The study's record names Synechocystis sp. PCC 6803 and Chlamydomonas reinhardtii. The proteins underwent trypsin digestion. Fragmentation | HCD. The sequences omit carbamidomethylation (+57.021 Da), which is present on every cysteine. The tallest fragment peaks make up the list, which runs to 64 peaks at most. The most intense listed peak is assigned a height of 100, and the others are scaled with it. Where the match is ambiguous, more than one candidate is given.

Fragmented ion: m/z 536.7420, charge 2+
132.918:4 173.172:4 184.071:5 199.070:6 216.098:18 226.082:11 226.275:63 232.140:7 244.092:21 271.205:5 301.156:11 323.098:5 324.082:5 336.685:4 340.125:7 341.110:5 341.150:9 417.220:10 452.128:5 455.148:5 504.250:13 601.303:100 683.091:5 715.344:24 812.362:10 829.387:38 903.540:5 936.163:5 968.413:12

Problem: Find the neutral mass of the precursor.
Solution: Evaluating 2 × (m/z − 1.00728) gives 1071.469 Da.

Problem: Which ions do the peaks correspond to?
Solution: a2 (216.098); b2-H2O (226.082); y2 (232.140); b2 (244.092); y6²⁺ (301.156); b3-H2O (340.125); b3-NH3 (341.110); y4 (417.220); b4-NH3 (455.148); y5 (504.250); y6 (601.303); y7 (715.344); y8-NH3 (812.362); y8 (829.387)

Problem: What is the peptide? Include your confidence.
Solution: {"NENNPSGQGR": "99%"}

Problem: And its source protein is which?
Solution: Uncharacterized protein (CHLRE_13g568900v5, A8HS59, Chlamydomonas reinhardtii), residues 75 to 84.

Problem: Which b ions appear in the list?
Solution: b2.